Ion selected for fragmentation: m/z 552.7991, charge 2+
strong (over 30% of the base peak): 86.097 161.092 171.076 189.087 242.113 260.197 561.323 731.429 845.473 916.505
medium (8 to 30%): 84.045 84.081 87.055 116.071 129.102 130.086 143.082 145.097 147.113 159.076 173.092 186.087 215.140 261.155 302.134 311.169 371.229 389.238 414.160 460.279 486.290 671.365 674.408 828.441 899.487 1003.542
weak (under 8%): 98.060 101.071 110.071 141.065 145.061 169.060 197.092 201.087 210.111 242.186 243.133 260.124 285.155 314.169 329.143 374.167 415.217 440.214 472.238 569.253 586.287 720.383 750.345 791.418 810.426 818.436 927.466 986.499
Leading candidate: TSANGLTAELK (prob. 0.99)
Mods: none | Formula: C46H81N13O18 | Monoisotopic mass: 1103.5823 Da | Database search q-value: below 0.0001 | From protein: Probable alpha/beta-glucosidase agdC (SMACR_08332, A0A8S8ZNX0) | Location: 46-56 | Organism: Sordaria macrospora | Observed mass: 1103.584 Da
Peak annotations: 84.05 = imm. E-H2O | 84.08 = imm. K-NH3 | 86.10 = imm. L/I | 87.06 = imm. N | 129.10 = y1-H2O | 130.09 = y1-NH3 | 141.07 = int(SA-H2O) | 145.10 = int(TA-CO) | 147.11 = y1 | 159.08 = int(SA) | 161.09 = a2 | 171.08 = b2-H2O | 173.09 = int(TA) | 186.09 = int(AN) | 189.09 = b2 | 201.09 = int(AE) | 215.14 = int(LT) | 242.11 = b3-H2O | 242.19 = y2-H2O | 243.13 = int(EL) | 260.12 = b3 | 260.20 = y2 | 285.16 = int(NGL) | 302.13 = int(TAE) | 314.17 = int(AEL) | 371.23 = y3-H2O | 374.17 = b4 | 389.24 = y3 | 414.16 = b5-NH3 | 415.22 = int(LTAE) | 460.28 = y4 | 561.32 = y5 | 674.41 = y6 | 731.43 = y7 | 828.44 = y8-NH3 | 845.47 = y8 | 899.49 = y9-NH3 | 916.51 = y9 | 1003.54 = y10

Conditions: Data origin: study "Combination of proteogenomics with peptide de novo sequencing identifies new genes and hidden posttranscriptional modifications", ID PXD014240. Biological source: Sordaria macrospora. Conditions of this sample: strain: R19027 (wild type); genotype: wild type; genome: PRJNA391581; material: mycelium; time: 7 days; medium: BMM liquid medium; method: trypsin digestion, pH 8. Cleavage enzyme: trypsin.